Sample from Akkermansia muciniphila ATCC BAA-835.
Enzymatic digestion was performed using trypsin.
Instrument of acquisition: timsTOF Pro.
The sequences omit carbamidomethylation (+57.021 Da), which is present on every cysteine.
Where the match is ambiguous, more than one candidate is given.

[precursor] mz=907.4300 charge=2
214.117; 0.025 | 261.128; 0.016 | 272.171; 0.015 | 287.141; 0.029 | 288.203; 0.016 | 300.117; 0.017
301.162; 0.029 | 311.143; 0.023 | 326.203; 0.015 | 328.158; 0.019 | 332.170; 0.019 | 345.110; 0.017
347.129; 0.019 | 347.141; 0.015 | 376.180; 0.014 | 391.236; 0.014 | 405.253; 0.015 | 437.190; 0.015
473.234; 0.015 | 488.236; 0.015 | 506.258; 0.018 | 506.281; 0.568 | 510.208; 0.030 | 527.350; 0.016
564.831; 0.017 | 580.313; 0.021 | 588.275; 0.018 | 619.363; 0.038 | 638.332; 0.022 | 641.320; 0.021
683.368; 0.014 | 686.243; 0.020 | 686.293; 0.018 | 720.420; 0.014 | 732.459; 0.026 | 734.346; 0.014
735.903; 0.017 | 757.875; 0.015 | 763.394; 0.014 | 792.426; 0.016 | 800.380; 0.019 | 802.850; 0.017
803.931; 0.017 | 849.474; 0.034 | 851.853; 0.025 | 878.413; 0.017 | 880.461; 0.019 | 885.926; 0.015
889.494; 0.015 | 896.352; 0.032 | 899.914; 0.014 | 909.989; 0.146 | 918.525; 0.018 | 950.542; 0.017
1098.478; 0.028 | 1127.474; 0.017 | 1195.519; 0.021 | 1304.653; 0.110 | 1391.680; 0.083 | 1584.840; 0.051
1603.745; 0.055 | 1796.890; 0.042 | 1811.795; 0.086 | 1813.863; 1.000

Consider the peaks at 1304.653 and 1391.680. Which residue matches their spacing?
Delta = 87.027; match: serine (S) (residue mass 87.032).

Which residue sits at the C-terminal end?
Residue: arginine (R).

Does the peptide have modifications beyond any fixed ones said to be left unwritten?
Yes, the peptide carries cyclisation to pyroglutamate on the N-terminus.

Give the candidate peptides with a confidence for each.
{"(pyro)-QVPDSPECWLIPPHR": 0.90}

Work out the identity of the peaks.
int PDS 300.12, int PPH 332.17, y4 506.28, y5 619.36, int PDSPEC 686.24, int PECWL 686.29, y6 732.46, b8 896.35, y7 918.53, b10 1195.52, y10 1304.65, y11 1391.68, y13 1603.75, precursor 1813.86

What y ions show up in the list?
y4, y5, y6, y7, y10, y11 and y13.

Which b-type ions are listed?
b8 and b10.